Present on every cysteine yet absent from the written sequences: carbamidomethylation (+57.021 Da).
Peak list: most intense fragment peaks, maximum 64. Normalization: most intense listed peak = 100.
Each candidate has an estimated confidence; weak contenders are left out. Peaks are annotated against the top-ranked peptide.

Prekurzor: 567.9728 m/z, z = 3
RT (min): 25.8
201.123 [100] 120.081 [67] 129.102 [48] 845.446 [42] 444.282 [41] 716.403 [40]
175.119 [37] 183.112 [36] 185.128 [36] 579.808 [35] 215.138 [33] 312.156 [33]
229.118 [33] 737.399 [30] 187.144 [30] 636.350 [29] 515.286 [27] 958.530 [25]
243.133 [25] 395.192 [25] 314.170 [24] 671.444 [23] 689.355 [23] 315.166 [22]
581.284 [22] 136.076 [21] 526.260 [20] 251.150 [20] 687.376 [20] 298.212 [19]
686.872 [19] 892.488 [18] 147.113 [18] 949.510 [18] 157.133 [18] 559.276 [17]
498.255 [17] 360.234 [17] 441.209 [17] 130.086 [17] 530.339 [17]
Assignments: 175.12 is y1; 360.23 is y3; 530.34 is y5; 716.40 is y7; 845.45 is y8; 958.53 is y9; 515.29 is y10^2; 579.81 is y11^2; 636.35 is y12^2; 686.87 is y13^2; 737.40 is y14^2; 229.12 is b2; 312.16 is b3-18; 201.12 is a2; 157.13 is internal AI-28; 185.13 is internal AI; 187.14 is internal TI-28; 215.14 is internal TI; 243.13 is internal IE; 314.17 is internal IEA; 687.38 is y13^2 13C
First choice: EVTTIEAIEADAVGKR
Probability correct: 0.99
Modified residues: none
Molecular formula: C72H124N20O27
Monoisotopic mass: 1700.8945 Da
Mass error: +1.2 ppm
Explained intensity: 57%

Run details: Sample conditions: material: biological traces on historical clothing; extract: SDS-PAGE single band, trypsin digest. The digesting enzyme was trypsin. For these measurements the instrument was Orbitrap Astral.